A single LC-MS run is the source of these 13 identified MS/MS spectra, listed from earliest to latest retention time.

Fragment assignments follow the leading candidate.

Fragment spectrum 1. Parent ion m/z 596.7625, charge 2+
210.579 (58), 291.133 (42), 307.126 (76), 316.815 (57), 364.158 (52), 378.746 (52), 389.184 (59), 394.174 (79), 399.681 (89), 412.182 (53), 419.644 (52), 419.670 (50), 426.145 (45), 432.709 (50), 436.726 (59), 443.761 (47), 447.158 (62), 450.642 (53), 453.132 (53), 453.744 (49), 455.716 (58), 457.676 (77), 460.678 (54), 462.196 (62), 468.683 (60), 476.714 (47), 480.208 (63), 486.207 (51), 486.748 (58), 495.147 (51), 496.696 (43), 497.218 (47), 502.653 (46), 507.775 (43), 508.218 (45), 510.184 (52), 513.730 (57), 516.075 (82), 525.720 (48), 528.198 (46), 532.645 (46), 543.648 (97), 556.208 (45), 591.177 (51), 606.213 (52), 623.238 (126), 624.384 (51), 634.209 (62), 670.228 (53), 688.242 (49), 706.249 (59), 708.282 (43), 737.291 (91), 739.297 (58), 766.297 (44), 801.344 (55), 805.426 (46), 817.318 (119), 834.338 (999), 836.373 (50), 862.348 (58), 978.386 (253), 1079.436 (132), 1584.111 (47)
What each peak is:
y(3) +SC[Carbamidomethyl]K	394.17
y(4) +N	508.22
y(5) +D	623.24
y(6) +N	737.29
y(7) +P	834.34
y(9) +GS	978.39
y(10) +T	1079.44
y(5)-NH3	606.21
y(7)-NH3	817.32
Call: ITGSPNDNSC[Carbamidomethyl]K
ID confidence: almost certain

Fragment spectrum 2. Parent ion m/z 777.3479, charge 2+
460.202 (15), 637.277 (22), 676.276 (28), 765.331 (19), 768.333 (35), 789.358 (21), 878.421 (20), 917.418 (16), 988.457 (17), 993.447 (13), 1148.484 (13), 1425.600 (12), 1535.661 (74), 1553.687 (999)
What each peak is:
y(6)	637.28
y(7) +Q	765.33
y(8) +I	878.42
y(9) +D	993.45
y(13)	1425.60
b(4)	460.20
b(6) +TD	676.28
b(7) +I	789.36
b(8) +Q	917.42
b(9) +A	988.46
b(10) +C[Carbamidomethyl]	1148.48
parent	1553.69
Call: KSEDTDIQAC[Carbamidomethyl]GMAK
ID confidence: almost certain

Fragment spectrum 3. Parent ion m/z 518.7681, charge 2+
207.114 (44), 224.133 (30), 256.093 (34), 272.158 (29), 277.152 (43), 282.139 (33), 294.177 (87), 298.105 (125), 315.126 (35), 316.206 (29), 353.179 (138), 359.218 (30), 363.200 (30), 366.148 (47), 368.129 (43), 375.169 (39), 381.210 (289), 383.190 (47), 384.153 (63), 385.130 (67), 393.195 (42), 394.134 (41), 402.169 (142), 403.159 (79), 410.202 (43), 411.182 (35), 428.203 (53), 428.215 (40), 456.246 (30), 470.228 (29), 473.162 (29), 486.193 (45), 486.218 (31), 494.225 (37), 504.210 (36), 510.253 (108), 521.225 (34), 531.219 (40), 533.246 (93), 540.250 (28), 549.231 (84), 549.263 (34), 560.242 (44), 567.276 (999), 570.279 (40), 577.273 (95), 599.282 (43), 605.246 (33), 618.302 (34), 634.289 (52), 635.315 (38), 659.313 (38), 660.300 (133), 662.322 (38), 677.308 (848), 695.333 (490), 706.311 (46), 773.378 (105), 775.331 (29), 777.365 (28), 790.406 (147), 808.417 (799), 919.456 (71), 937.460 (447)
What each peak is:
y(2) +FK	294.18
y(3) +S	381.21
y(4) +E	510.25
y(5) +G	567.28
y(6) +Q	695.33
y(7) +L	808.42
y(8) +E	937.46
y(2)-NH3	277.15
y(3)-H2O	363.20
y(5)-H2O	549.26
y(7)-H2O	790.41
y(8)-H2O	919.46
QGE internal	315.13
ELQG internal	428.22
Call: VELQGESFK
ID confidence: almost certain

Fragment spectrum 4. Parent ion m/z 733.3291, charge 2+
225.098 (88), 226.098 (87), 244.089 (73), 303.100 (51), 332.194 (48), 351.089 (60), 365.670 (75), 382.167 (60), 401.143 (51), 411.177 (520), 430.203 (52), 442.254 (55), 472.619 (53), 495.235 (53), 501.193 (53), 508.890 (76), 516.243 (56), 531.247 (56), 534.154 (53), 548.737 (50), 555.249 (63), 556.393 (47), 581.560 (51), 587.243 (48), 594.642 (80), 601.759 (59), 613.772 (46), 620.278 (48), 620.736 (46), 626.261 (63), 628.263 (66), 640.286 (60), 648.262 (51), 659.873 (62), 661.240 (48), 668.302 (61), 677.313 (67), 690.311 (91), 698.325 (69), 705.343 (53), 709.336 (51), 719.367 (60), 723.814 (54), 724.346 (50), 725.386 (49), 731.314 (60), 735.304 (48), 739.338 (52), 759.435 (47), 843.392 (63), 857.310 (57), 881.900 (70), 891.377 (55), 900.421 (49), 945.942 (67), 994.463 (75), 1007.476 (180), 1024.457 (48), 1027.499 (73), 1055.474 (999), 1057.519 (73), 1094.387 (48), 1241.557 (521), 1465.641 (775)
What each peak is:
y(7)	843.39
y(9) +PD	1055.47
y(10) +W	1241.56
b(2) +SH	225.10
b(3) +W	411.18
y(6)-NH3	739.34
parent	1465.64
PDSSN internal	501.19
Call: SHWPDSSNNFFK
ID confidence: highly likely

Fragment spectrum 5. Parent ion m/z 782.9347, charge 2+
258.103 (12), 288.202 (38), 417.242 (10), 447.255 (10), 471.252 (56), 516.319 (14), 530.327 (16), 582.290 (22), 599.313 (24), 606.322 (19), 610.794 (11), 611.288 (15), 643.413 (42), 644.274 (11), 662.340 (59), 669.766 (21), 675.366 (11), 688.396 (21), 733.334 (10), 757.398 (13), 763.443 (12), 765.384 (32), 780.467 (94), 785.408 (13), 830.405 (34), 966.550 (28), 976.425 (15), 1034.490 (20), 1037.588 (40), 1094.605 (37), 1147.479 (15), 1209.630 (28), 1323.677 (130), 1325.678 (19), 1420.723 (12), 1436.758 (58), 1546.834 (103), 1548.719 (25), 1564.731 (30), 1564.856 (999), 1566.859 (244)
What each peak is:
y(2) +LR	288.20
y(3) +E	417.24
y(4) +L	530.33
y(5) +L	643.41
y(6) +H	780.47
y(7) +W	966.55
y(8) +A	1037.59
y(9) +G	1094.61
y(10) +D	1209.63
y(11) +N	1323.68
y(11)(2+)	662.34
y(12) +L	1436.76
b(4)	471.25
b(6) +GA	599.31
y(6)-NH3	763.44
b(6)-NH3	582.29
parent	1564.86
Call: KLNDGAWHLLELR
ID confidence: almost certain

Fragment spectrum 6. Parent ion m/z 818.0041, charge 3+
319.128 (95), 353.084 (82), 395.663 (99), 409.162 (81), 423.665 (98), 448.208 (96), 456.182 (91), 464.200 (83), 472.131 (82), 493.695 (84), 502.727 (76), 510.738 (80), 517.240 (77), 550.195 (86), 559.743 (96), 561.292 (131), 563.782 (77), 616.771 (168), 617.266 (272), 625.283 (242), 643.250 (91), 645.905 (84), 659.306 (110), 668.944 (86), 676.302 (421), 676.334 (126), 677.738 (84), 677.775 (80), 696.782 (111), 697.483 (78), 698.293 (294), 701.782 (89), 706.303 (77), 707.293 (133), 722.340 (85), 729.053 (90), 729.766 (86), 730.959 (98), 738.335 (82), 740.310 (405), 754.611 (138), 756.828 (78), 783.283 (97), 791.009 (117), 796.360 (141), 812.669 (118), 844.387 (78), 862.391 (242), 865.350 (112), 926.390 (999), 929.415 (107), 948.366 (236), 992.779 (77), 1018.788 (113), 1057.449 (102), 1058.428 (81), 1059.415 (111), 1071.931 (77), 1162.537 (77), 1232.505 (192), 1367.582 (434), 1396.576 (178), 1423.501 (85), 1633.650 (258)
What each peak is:
y(5)	625.28
y(6) +D	740.31
y(7) +W	926.39
y(8) +M	1057.45
b(6)(2+)	409.16
b(7) +M	948.37
b(9)(2+) +IG	559.74
b(10) +N	1232.51
b(10)(2+)	616.77
b(11)(2+) +Y	698.29
y(7)-CH4SO	862.39
Call: YC[Carbamidomethyl]EVHQMIGNYMWDTETM[Oxidation]K
ID confidence: highly likely

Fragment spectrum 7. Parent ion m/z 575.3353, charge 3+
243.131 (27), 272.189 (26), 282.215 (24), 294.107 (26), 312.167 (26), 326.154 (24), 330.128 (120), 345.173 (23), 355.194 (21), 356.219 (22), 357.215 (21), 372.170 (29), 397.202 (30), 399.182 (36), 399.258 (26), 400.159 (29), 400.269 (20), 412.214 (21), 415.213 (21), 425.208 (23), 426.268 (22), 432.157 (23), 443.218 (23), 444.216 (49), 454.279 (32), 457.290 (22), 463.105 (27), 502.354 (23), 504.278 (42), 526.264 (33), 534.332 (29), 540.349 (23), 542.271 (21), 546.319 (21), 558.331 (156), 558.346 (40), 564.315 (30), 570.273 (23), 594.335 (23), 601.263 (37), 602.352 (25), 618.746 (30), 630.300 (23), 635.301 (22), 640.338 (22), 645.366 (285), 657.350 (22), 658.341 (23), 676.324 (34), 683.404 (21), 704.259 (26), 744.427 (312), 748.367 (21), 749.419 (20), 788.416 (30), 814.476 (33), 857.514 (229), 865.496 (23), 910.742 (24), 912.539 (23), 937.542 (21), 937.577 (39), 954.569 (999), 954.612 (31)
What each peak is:
y(3) +KPR	400.27
y(5) +GT	558.33
y(6) +S	645.37
y(7) +V	744.43
y(8) +I	857.51
y(9) +P	954.57
y(10)(2+) +I	534.33
b(6)	657.35
y(9)-NH3	937.54
IE internal	243.13
EEA internal	330.13
VSGT internal	345.17
IIE internal	356.22
Call: TIIEEAIPIVSGTKPR
ID confidence: highly likely

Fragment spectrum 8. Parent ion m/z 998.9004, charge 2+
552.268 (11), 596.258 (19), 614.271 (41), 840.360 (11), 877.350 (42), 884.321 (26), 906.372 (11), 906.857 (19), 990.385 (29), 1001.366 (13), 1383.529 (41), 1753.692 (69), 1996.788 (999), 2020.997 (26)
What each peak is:
y(8)	884.32
y(12)	1383.53
y(15) +PWS	1753.69
y(15)(2+)	877.35
b(5)	614.27
b(7) +PE	840.36
b(5)-H2O	596.26
parent-NH3(2+)	990.39
parent	1996.79
Call: WGPWSPESWSAC[Carbamidomethyl]DGC[Carbamidomethyl]SK
ID confidence: highly likely

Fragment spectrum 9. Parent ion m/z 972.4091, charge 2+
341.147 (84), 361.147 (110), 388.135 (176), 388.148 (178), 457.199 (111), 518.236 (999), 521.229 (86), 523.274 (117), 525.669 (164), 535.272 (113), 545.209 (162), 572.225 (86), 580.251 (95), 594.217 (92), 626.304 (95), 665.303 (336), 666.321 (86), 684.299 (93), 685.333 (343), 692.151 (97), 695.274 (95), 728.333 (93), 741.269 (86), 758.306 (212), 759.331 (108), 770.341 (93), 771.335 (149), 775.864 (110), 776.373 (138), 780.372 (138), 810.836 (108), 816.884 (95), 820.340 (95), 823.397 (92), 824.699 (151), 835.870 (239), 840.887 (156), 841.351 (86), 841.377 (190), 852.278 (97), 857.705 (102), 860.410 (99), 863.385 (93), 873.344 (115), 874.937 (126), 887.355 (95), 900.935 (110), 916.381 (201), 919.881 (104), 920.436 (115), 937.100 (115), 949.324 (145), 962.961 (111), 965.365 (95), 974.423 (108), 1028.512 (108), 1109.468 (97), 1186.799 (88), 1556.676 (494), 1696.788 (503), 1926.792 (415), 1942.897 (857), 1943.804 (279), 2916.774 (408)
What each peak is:
y(4)	518.24
y(5) +F	665.30
y(13)	1556.68
y(14)(2+) +N	835.87
b(4)	388.15
b(6) +PS	572.23
b(7) +W	758.31
b(9) +SA	916.38
y(13)-NH3(2+)	770.34
b(7)-NH3	741.27
parent	1943.80
SWS internal	361.15
Call: DSANPSWSAEFSFPNC[Carbamidomethyl]K
ID confidence: highly likely

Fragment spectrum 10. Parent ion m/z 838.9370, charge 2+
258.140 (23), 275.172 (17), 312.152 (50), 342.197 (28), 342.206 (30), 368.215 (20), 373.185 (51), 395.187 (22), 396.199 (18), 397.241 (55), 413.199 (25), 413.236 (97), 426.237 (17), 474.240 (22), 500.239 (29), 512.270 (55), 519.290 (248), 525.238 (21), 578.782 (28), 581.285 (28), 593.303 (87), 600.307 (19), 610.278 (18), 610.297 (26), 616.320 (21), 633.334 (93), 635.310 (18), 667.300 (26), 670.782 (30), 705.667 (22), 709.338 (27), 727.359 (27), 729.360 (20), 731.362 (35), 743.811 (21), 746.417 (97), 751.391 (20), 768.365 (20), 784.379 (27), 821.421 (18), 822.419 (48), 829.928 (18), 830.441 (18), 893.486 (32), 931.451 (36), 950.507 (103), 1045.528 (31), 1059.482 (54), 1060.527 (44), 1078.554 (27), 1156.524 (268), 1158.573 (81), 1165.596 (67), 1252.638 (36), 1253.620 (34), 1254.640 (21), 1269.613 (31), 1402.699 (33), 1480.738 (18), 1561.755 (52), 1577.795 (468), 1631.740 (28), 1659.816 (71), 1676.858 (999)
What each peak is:
y(2) +QK	275.17
y(4) +PF	519.29
y(5) +N	633.33
y(6) +L	746.42
y(7) +F	893.49
y(8) +G	950.51
y(9) +Q	1078.55
y(10) +S	1165.60
y(11) +S	1252.64
y(13) +DL	1480.74
y(14) +P	1577.80
b(3) +VPD	312.15
b(5) +LS	512.27
b(7) +SQ	727.36
b(8) +G	784.38
b(9) +F	931.45
b(11) +LN	1158.57
b(13) +PF	1402.70
y(2)-NH3	258.14
b(6)-H2O	581.29
parent-H2O(2+)	829.93
parent	1676.86
PFQ internal	373.19
PDLS internal	413.20
Call: VPDLSSQGFLNPFQK
ID confidence: almost certain

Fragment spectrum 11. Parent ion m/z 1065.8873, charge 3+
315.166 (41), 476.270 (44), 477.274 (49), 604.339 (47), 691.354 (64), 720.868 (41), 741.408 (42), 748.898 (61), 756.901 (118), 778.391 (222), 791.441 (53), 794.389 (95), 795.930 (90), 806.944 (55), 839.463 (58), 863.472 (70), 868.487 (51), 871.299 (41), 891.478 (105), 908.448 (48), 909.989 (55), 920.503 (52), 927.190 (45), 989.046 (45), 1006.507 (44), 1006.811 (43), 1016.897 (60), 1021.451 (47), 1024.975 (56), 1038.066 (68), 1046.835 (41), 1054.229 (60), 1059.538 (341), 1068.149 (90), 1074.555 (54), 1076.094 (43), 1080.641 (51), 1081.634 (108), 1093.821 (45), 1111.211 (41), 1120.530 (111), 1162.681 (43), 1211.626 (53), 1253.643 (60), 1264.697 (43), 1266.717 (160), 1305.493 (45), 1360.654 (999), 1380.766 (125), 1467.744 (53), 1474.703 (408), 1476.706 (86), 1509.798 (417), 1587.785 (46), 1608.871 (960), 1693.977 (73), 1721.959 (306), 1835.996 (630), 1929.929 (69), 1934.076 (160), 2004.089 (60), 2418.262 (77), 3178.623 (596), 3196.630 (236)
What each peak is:
y(4)	476.27
y(6) +SQ	691.35
y(7) +S	778.39
y(8) +L	891.48
y(9) +D	1006.51
y(13)	1360.65
y(14) +N	1474.70
y(15) +I	1587.79
y(15)(2+)	794.39
y(17)(2+) +EV	908.45
y(19) +GG	1929.93
b(9)	868.49
b(11) +VL	1080.64
b(12) +W	1266.72
b(14) +GG	1380.77
b(15) +E	1509.80
b(16) +V	1608.87
b(17) +I	1721.96
b(18) +N	1836.00
b(20) +PA	2004.09
b(21)(2+) +A	1038.07
b(24) +DDL	2418.26
b(29)(2+)	1467.74
b(16)-H2O(2+)	795.93
b(18)-NH3(2+)	909.99
Call: KGGIVAIDNVLWGGEVINPAADDLSSQTIDK
ID confidence: almost certain

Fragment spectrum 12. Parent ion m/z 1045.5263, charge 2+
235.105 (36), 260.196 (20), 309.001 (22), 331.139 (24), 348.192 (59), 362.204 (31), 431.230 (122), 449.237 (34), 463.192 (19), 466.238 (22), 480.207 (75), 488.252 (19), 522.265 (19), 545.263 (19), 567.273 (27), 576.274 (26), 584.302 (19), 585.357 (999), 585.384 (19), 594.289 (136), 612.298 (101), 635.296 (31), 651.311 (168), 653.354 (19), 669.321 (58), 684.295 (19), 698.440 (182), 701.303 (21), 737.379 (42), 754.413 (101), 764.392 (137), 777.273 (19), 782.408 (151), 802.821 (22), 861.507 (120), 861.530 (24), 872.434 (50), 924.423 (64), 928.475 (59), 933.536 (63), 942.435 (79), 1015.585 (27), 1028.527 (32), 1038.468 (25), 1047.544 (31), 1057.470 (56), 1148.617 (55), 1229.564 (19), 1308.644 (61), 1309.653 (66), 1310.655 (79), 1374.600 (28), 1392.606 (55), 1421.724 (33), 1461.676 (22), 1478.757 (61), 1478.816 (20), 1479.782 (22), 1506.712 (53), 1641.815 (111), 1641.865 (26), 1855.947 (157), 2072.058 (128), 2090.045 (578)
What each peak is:
y(2) +LK	260.20
y(5) +PEV	585.36
y(6) +I	698.44
y(7) +Y	861.51
y(10) +DTA	1148.62
y(11) +C[Carbamidomethyl]	1308.64
y(12) +L	1421.72
y(13) +G	1478.76
y(14) +Y	1641.82
y(16) +LT	1855.95
y(16)(2+)	928.48
b(2) +SF	235.11
b(3) +L	348.19
b(4) +T	449.24
b(5) +Y	612.30
b(6) +G	669.32
b(7) +L	782.41
b(8) +C[Carbamidomethyl]	942.44
b(9) +D	1057.47
b(11) +TA	1229.56
b(12) +Y	1392.61
y(9)-H2O	1015.59
b(4)-H2O	431.23
b(5)-H2O	594.29
b(6)-H2O	651.31
b(7)-H2O	764.39
b(8)-H2O	924.42
b(12)-H2O	1374.60
a(5)	584.30
a(7)	754.41
parent	2090.05
GLC[Carbamidomethyl] internal	331.14
FLT internal	362.20
y(11) M+1	1309.65
y(11) M+2	1310.66
Call: SFLTYGLC[Carbamidomethyl]DTAYIPEVLK
ID confidence: almost certain

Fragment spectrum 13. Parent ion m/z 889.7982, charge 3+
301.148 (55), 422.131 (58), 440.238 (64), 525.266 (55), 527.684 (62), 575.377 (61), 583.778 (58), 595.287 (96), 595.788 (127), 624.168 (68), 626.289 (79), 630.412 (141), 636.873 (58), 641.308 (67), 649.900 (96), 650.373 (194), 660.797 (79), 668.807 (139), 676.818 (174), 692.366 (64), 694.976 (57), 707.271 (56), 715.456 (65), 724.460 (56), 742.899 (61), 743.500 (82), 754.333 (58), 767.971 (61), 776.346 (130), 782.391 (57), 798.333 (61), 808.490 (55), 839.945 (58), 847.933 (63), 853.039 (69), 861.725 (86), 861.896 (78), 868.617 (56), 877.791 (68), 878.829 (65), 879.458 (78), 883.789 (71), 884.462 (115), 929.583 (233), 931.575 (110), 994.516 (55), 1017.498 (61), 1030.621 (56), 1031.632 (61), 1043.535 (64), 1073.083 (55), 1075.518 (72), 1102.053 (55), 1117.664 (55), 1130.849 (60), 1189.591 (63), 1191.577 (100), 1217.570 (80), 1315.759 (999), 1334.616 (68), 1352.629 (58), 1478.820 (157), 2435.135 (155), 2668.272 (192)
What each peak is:
y(6)	630.41
y(7) +L	743.50
y(8) +W	929.58
y(9) +T	1030.62
y(10) +S	1117.66
y(12) +PT	1315.76
y(13) +Y	1478.82
b(8)	776.35
b(10) +WL	1075.52
b(11)(2+) +N	595.29
b(12) +Y	1352.63
b(12)(2+)	676.82
b(12)-H2O	1334.62
parent-H2O(3+)	883.79
b(11)(2+) M+1	595.79
y(9) M+1	1031.63
Call: KPDGSYGAWLNYPTSTWLTALVVK
ID confidence: highly likely

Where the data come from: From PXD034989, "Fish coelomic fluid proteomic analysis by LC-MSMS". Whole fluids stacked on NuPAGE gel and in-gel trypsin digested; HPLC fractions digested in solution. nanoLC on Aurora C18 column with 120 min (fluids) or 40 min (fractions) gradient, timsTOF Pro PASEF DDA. Protease for the digest: trypsin. The data come from timsTOF Pro.